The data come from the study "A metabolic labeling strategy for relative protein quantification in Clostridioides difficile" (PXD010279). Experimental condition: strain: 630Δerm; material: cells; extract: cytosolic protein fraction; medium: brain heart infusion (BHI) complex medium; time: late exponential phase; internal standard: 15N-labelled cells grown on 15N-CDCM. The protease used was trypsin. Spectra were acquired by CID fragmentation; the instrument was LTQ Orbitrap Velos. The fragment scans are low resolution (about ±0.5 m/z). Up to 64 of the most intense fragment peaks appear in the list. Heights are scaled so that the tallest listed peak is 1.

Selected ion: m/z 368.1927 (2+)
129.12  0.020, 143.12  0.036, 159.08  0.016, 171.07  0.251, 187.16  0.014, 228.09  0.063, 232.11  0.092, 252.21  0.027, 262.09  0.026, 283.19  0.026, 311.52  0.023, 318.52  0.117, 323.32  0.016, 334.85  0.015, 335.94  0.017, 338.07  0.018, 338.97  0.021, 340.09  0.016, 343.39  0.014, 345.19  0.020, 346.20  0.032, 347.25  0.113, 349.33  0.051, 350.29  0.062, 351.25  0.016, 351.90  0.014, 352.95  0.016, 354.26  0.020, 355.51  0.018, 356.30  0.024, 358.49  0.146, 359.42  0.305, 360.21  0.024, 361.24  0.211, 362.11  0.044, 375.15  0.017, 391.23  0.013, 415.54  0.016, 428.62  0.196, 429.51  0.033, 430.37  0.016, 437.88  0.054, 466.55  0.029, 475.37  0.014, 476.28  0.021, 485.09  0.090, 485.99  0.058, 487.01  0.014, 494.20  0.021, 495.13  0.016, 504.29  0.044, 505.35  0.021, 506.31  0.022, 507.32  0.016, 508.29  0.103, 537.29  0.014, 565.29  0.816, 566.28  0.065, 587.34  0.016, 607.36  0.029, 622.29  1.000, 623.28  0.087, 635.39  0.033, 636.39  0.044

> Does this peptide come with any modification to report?
No.

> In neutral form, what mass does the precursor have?
734.371 Da, from (m/z − 1.00728) × 2.

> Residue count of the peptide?
Residue count: 7.

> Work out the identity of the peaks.
  232.11 y2
  361.24 y3
  508.29 y4
  565.29 y5
  283.19 y5^2
  622.29 y6
  171.07 b2
  228.09 b3
  504.29 b5
  143.12 a2
  347.25 a4
  476.28 a5
  359.42 precursor-H2O^2
  362.11 y3 iso1
  566.28 y5 iso1
  623.28 y6 iso1

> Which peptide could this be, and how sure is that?
IGGFEGR [firm, 99%]

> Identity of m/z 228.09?
mz=228.09; ion=b3; description=the first 3 residues (IGG), charge 1+